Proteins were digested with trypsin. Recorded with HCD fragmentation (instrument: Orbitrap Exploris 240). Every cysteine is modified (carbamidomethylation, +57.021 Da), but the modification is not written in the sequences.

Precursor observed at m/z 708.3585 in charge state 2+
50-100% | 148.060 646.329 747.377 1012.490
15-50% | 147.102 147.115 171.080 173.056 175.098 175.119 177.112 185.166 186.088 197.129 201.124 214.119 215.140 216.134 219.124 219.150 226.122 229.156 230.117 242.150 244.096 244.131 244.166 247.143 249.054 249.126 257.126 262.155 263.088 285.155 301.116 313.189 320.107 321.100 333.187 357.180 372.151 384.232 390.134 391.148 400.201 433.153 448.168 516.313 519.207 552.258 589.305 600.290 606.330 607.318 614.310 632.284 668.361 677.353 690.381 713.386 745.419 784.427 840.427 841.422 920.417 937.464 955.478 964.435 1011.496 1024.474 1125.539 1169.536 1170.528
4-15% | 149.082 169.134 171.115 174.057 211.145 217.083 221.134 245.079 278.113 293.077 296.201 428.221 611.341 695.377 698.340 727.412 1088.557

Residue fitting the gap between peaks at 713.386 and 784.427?
The separation is 71.041, consistent with alanine (A) at residue mass 71.037.

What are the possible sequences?
1) AATDQLLALAGAGDE: near certain

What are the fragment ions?
y1 at 148.06; int GAG at 186.09; a3 at 216.13; b3-H2O at 226.12; int LAG at 242.15; b3 at 244.13; y2-H2O at 245.08; int AGAG at 257.13; y2 at 263.09; int GAGD at 301.12; int ALAG at 313.19; y3 at 320.11; int DQL at 357.18; y4 at 391.15; y5 at 448.17; y6 at 519.21; b6 at 600.29; y7 at 632.28; b7-H2O at 695.38; b7 at 713.39; b8 at 784.43

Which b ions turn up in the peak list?
b3, b6, b7 and b8.

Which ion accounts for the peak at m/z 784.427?
For m/z 784.427, the assignment is b8: the first 8 residues (AATDQLLA), charge 1+.

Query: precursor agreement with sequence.
Calculation gives m/z 708.3543, hence an error of +6.0 ppm.